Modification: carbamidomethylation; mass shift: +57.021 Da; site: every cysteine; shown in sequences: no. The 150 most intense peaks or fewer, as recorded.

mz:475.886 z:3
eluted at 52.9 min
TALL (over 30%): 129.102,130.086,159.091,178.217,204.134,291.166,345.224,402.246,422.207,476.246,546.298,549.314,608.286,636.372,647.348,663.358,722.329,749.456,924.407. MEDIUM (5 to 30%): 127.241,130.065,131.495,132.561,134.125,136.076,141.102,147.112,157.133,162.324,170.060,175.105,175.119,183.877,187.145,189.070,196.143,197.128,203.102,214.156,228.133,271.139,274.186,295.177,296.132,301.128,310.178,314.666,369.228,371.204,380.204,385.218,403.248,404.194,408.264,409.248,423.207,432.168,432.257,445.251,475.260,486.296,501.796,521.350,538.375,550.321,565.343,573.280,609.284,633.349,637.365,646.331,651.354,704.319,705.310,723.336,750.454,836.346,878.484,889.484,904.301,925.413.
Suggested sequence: MGAK(+114.04)AMNWMSGK
Confidence in the match: very high
Close rivals: n/a
Molecular formula: C59H96N18O17S3 | Monoisotopic mass: 1424.6363 Da | Matched intensity: 35% | Bond coverage: 9 of 11 | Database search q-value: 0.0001 | Organism: Homo sapiens | Residues the ladder does not order: M1-G2, A3-K4
Matched peaks:
129.102 → y1-H2O+
130.086 → y1-NH3+
147.112 → y1+
159.091 → imm. W
189.070 → b2+
204.134 → y2+
291.166 → y3+
296.132 → y5-NH3++
371.204 → int(GAK(+114.04))
385.218 → int(AK(+114.04)A)
404.194 → y4-H2O+
422.207 → y4+
423.207 → y4+ 13C
432.168 → int(MNW)
573.280 → b5+
608.286 → y5+
609.284 → y5+ 13C
704.319 → b6+
722.329 → y6+
723.336 → y6+ 13C
836.346 → y7-NH3+
924.407 → y8+
925.413 → y8+ 13C

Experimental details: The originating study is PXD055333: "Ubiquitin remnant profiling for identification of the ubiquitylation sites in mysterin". Source organism: Homo sapiens. The sample: strain: HEK293T; material: cells; genotype: mysterin RING finger and ATPase mutant (H4014N/K2426A/K2775A) overexpression; extract: K-ε-GG ubiquitin remnant peptide enrichment. Digest: trypsin. Fragmentation: HCD; instrument: Orbitrap Fusion Lumos.